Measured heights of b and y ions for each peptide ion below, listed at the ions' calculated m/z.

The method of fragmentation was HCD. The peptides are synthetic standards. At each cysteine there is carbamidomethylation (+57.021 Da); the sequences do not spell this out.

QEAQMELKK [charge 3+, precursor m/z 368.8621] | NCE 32
147.113 83 y1
194.650 15 y3++
258.108 11 b2
259.171 2 y4++
275.208 100 y2
324.691 14 y5++
329.146 32 b3
388.292 66 y3
388.720 3 y6++
424.239 9 y7++
457.204 10 b4
517.334 66 y4
588.245 2 b5
648.375 71 y5
776.433 5 y6
847.471 2 y7

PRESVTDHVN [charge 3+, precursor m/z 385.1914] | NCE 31
133.061 21 y1
192.106 6 b3++
232.129 5 y2
235.622 29 b4++
254.161 15 b2
285.156 3 b5++
293.135 4 y5++
369.188 15 y3
383.204 9 b3
393.193 5 b7++
461.723 11 b8++
470.236 100 b4
484.215 16 y4
569.304 15 b5
585.263 39 y5
785.379 31 b7

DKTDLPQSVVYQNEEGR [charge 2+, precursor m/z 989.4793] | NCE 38
175.119 4 y1
232.140 22 y2
244.129 27 b2
345.177 13 b3
361.183 9 y3
460.204 37 b4
490.226 4 y4
573.288 17 b5
604.269 5 y5
732.327 10 y6
895.390 24 y7
994.459 36 y8
1093.527 9 y9
1180.559 24 y10
1308.618 4 y11
1405.671 100 y12
1518.755 9 y13

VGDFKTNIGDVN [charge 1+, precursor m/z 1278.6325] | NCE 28
272.124 13 b3
419.193 16 b4
517.262 4 y5
547.287 22 b5
648.335 32 b6
732.352 11 y7
762.378 34 b7
860.447 12 y8
875.462 100 b8
932.484 14 b9
1007.516 38 y9
1047.510 50 b10
1146.579 66 b11
1179.564 4 y11

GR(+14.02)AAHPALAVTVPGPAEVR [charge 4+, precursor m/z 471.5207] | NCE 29
175.119 4 y1
274.187 14 y2
286.164 31 y5++
302.669 4 b6++
314.674 3 y6++
338.188 41 b7++
363.201 75 y7++
394.730 63 b8++
403.230 4 y3
430.248 100 b9++
474.267 10 y4
479.783 28 b10++
507.279 22 b5
530.307 15 b11++
571.320 35 y5
579.841 3 b12++
604.331 2 b6
628.341 49 y6
675.369 4 b7
725.394 64 y7
788.453 2 b8
859.490 3 b9

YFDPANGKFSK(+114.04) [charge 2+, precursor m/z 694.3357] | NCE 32
261.156 18 y1
311.139 24 b2
348.188 16 y2
426.166 32 b3
433.230 1 y7++
481.756 46 y8++
495.256 13 y3
539.270 8 y9++
594.256 2 b5
623.351 10 y4
680.373 29 y5
708.299 1 b6
794.416 34 y6
865.453 23 y7
962.505 100 y8
1040.484 2 b9
1077.532 25 y9
1127.516 1 b10
1224.601 3 y10

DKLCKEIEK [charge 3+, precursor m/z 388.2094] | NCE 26
147.113 35 y1
244.129 13 b2
276.155 14 y2
323.173 2 b5++
323.692 5 y5++
357.213 9 b3
387.694 14 b6++
389.239 24 y3
403.707 33 y6++
444.236 8 b7++
460.250 100 y7++
508.758 11 b8++
517.244 13 b4
518.282 31 y4
524.297 13 y8++
645.339 5 b5
646.377 12 y5
774.381 5 b6
806.408 9 y6
887.466 1 b7

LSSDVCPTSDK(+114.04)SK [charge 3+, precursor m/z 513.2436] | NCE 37
147.113 5 y1
201.123 22 b2
234.145 10 y2
403.182 25 b4
438.725 15 y7++
476.283 32 y3
502.251 11 b5
518.740 7 y8++
591.310 21 y4
662.281 3 b6
678.342 64 y5
779.389 40 y6
876.442 100 y7
1036.473 15 y8
1135.541 2 y9

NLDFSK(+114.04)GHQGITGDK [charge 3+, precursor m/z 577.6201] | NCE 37
147.113 55 y1
228.134 47 b2
262.140 35 y2
319.161 60 y3
343.161 17 b3
420.209 100 y4
428.220 9 y8++
456.730 9 y9++
507.244 3 b8++
533.293 11 y5
577.799 29 y10++
590.314 75 y6
621.315 46 y11++
694.849 25 y12++
718.373 42 y7
735.360 7 b13++
752.363 34 y13++
808.905 3 y14++
855.432 30 y8
912.453 89 y9
1154.591 8 y10
1241.623 12 y11

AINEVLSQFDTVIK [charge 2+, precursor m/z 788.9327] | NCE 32
147.113 11 y1
185.128 24 b2
260.197 13 y2
299.171 24 b3
359.265 6 y3
428.214 35 b4
460.313 19 y4
527.282 17 b5
575.340 13 y5
640.366 6 b6
722.408 20 y6
850.467 13 y7
937.499 69 y8
1050.583 100 y9
1149.651 35 y10
1278.694 13 y11
1392.737 11 y12

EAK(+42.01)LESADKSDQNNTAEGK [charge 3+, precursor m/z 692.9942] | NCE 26
147.113 1 y1
201.087 2 b2
204.134 8 y2
333.177 3 y3
371.193 18 b3
404.214 3 y4
484.277 3 b4
505.262 3 y5
596.284 6 y11++
613.319 1 b5
619.305 3 y6
653.797 9 y12++
689.316 15 y13++
732.832 65 y14++
733.348 34 y7
797.353 100 y15++
853.895 98 y16++
861.406 4 y8
938.948 14 y17++
974.466 2 y18++
976.433 3 y9
1063.465 6 y10